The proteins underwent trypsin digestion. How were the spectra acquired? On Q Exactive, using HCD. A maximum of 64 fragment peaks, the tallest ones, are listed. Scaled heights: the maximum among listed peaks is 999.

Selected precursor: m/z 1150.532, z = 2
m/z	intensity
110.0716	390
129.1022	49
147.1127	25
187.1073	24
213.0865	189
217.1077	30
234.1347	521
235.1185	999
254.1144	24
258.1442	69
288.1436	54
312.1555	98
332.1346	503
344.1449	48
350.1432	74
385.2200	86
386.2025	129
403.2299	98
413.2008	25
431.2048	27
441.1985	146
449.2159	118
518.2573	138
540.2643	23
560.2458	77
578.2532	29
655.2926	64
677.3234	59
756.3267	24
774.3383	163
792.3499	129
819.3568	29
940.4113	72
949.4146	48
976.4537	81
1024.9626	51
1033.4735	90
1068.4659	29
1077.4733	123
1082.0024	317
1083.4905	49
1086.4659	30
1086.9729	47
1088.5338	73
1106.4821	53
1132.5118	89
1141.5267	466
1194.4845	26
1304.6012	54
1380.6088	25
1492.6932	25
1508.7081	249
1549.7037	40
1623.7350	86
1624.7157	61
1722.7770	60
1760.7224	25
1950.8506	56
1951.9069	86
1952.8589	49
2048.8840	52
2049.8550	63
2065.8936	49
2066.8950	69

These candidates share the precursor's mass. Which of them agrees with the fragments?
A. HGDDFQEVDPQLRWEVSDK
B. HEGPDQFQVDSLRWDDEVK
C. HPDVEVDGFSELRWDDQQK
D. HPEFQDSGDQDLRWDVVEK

C
Matched ions (b and y): 5 for A, 3 for B, 20 for C and 5 for D.

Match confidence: confident
Labelled peaks: 110.07 imm H, 129.10 y(1)-H2O+, 147.11 y(1)+, 213.09 int(PD), 217.11 b(2)-H2O+, 235.12 b(2)+, 258.14 y(2)-NH3+, 312.16 int(PDV), 332.13 b(3)-H2O+, 344.14 int(DVE), 350.14 b(3)+, 385.22 y(3)-H2O+, 386.20 y(3)-NH3+, 403.23 y(3)+, 431.20 b(4)-H2O+, 441.20 int(PDVE), 449.22 b(4)+, 518.26 y(4)+, 540.26 int(PDVEV), 560.25 b(5)-H2O+, 578.25 b(5)+, 655.29 int(PDVEVD), 677.32 b(6)+, 774.34 b(7)-H2O+, 792.35 b(7)+, 819.36 y(6)+, 940.41 b(16)-H2O++, 949.41 b(16)++, 1024.96 y(17)-NH3++, 1033.47 y(17)++, 1068.47 b(18)-H2O++, 1077.47 b(18)++, 1082.00 y(18)++, 1083.49 b(10)+, 1088.53 y(8)+, 1141.53 prec-H2O++, 1194.48 b(11)-H2O+, 1304.60 y(10)+, 1508.71 y(12)+, 1623.74 y(13)+, 1722.78 y(14)+, 2048.88 y(17)-NH3+